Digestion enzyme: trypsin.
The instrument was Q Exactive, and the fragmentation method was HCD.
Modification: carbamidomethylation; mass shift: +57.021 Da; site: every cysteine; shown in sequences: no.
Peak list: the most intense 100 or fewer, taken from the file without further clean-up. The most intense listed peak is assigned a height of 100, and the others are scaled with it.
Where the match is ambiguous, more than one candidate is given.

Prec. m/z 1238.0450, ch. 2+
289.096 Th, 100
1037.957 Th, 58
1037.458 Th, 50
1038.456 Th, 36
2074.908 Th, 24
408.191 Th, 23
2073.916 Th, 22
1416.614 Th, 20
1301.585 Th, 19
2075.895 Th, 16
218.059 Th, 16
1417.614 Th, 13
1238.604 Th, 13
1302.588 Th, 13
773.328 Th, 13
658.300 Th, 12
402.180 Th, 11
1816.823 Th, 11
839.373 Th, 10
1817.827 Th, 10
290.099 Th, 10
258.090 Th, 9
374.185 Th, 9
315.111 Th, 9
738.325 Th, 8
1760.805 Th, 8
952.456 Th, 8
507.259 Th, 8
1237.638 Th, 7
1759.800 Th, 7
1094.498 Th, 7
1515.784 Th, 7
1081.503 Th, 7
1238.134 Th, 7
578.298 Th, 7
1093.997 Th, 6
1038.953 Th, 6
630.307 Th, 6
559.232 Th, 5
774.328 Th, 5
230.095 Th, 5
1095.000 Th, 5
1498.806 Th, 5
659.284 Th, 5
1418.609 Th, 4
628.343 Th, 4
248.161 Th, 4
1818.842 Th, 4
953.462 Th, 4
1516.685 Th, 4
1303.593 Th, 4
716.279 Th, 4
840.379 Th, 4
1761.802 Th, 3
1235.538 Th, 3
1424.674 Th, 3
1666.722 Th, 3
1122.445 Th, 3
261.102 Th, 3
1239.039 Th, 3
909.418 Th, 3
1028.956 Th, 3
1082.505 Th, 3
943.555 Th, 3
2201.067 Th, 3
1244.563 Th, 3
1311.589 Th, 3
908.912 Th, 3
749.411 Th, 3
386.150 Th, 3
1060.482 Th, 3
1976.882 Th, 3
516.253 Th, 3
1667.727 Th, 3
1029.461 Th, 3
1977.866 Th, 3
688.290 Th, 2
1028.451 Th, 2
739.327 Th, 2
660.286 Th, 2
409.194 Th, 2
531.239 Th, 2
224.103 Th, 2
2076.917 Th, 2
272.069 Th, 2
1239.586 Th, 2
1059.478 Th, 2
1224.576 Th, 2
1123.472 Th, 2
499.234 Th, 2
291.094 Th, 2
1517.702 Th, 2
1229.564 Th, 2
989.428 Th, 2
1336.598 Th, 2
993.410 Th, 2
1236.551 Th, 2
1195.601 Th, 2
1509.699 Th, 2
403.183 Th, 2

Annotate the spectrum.
b2 (218.059), int(PC-28) (230.095), y2 (248.161), int(PC) (258.090), a3 (261.102), b3 (289.096), b3 M+1 (290.099), int(PCG) (315.111), a4 (374.185), b4 (402.180), b4 M+1 (403.183), y3 (408.191), y3 M+1 (409.194), b5 (499.234), y4 (507.259), int(PCGPF) (559.232), y5 (578.298), int(PCGPFV) (658.300), a7 (688.290), b7 (716.279), y6 (738.325), y6 M+1 (739.327), y7 (839.373), y7 M+1 (840.379), y16(2+) (908.912), y16(2+) M+1 (909.418), y8 (952.456), y8 M+1 (953.462), y18-18(2+) (1028.451), y18-18(2+) M+1 (1028.956), y18-18(2+) M+2 (1029.461), y18(2+) (1037.458), y18(2+) M+1 (1037.957), y18(2+) M+2 (1038.456), y18(2+) M+3 (1038.953), b10 (1059.478), b10 M+1 (1060.482), y9 (1081.503), y9 M+1 (1082.505), y19(2+) (1093.997), y19(2+) M+1 (1094.498), y19(2+) M+2 (1095.000), y10 (1244.563), y11 (1301.585), y11 M+1 (1302.588), y11 M+2 (1303.593), y12 (1416.614), y12 M+1 (1417.614), y12 M+2 (1418.609), y15 (1759.800), y15 M+1 (1760.805), y15 M+2 (1761.802), y16 (1816.823), y16 M+1 (1817.827), y16 M+2 (1818.842), y18 (2073.916), y18 M+1 (2074.908), y18 M+2 (2075.895)

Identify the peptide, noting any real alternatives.
CGALPCGPFVDGYELTCAVCTK
Est. probability: 0.99
Also possible: nothing close

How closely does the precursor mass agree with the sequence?
The error is +0.6 ppm, given a calculated m/z of 1238.0442.

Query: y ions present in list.
y2, y3, y4, y5, y6, y7, y8, y9, y10, y11, y12, y15, y16, y18 and y19.

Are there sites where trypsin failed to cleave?
No site was missed.